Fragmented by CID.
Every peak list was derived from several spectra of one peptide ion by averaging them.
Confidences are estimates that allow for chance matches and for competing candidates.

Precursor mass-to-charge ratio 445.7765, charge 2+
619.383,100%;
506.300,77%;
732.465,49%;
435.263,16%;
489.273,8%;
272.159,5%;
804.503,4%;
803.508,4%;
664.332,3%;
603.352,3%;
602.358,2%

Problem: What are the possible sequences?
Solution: SALLAFLR
How sure: 0.99

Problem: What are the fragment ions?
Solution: 272.159 (b3), 435.263 (y3), 489.273 (y4-NH3), 506.300 (y4), 602.358 (y5-NH3), 603.352 (b6), 619.383 (y5), 732.465 (y6), 803.508 (y7)

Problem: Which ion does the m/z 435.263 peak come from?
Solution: The m/z 435.263 peak is y3, meaning the last 3 residues (FLR), charge 1+.

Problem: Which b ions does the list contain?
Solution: b3 and b6.

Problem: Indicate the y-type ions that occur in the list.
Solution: y3, y4, y5, y6 and y7.